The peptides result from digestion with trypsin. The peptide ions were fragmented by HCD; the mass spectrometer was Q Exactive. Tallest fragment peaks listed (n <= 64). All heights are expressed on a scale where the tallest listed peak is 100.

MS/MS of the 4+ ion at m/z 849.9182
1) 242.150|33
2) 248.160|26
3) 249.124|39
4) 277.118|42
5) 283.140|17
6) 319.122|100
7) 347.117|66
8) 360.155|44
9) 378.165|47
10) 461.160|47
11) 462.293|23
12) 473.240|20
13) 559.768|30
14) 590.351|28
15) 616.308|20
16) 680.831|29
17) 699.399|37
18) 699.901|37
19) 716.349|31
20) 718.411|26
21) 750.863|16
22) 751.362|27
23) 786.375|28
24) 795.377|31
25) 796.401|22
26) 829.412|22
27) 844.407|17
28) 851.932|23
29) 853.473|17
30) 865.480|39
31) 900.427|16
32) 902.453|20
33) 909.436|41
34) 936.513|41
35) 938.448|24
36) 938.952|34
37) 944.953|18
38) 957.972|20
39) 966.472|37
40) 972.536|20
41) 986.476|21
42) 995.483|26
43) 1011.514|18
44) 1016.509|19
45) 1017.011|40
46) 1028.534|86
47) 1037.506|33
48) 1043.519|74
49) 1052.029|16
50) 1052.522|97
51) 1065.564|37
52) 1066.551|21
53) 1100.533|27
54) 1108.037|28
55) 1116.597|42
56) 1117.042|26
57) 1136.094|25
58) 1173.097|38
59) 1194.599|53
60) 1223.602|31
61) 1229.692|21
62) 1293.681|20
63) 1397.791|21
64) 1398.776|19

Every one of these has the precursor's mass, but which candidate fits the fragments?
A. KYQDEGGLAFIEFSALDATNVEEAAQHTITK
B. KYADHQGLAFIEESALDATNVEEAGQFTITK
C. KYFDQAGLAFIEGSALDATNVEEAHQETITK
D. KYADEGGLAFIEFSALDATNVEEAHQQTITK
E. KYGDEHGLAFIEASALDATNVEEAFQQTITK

Answer: E (KYGDEHGLAFIEASALDATNVEEAFQQTITK).

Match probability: 0.99
Annotation: 1194.599 y10; 909.436 b17^2; 936.513 y8; 865.480 y7; 1065.564 y9; 242.150 int(GLA); 795.377 b15^2; 716.349 b13^2; 559.768 b10^2; 680.831 b12^2; 590.351 y5; 786.375 b15-H2O^2; 751.362 b14-NH3^2; 718.411 y6; 995.483 b19^2; 248.160 y2; 851.932 b16^2; 462.293 y4; 986.476 b19-H2O^2; 616.308 b11^2; 1293.681 y11; 944.953 b18^2; 750.863 b14-H2O^2; 900.427 b8